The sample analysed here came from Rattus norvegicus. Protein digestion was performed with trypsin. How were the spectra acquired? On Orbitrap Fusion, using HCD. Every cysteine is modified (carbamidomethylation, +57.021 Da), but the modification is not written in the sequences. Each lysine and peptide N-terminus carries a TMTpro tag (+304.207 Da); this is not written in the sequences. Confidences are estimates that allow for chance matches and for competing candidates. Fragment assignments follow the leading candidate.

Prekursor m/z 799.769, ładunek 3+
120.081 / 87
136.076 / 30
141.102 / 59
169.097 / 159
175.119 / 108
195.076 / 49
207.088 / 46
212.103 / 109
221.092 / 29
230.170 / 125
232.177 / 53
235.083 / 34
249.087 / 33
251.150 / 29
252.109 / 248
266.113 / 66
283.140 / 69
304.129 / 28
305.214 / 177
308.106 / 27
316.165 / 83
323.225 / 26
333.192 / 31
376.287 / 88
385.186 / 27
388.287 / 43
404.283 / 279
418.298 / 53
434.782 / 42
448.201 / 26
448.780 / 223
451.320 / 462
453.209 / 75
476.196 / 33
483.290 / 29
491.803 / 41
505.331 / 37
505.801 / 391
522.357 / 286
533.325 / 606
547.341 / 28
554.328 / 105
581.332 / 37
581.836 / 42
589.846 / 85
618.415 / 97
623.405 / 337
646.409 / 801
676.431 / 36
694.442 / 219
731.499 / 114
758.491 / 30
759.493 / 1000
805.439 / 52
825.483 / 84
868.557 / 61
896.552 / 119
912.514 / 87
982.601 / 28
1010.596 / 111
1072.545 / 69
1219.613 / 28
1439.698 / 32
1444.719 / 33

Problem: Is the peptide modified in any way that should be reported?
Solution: The answer is no.

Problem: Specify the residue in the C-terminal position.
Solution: The residue is lysine (K).

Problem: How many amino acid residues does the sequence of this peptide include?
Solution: 16 residues long.

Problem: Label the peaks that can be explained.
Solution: 120.081 imm(F); 141.102 internal-PA-CO; 169.097 internal-PA; 212.103 internal-NP; 251.150 internal-LH; 252.109 internal-HN; 283.140 internal-NPA; 305.214 cleaved tag; 308.106 internal-FC; 316.165 internal-PAF; 376.287 a1; 404.283 b1; 448.780 b5++; 451.320 y1; 476.196 internal-PAFC; 505.331 a2; 505.801 b6++; 522.357 y2; 533.325 b2; 554.328 b7++; 581.332 b8-NH3++; 581.836 b8-NH3++ isotope; 589.846 b8++; 618.415 a3; 623.405 y3; 646.409 b3; 676.431 y4-H2O; 694.442 y4; 731.499 a4; 759.493 b4; 825.483 y5; 868.557 a5; 896.552 b5; 912.514 y6; 982.601 a6; 1010.596 b6; 1072.545 y7; 1219.613 y8

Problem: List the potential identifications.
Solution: VELLHNPAFCSMATAK (99%)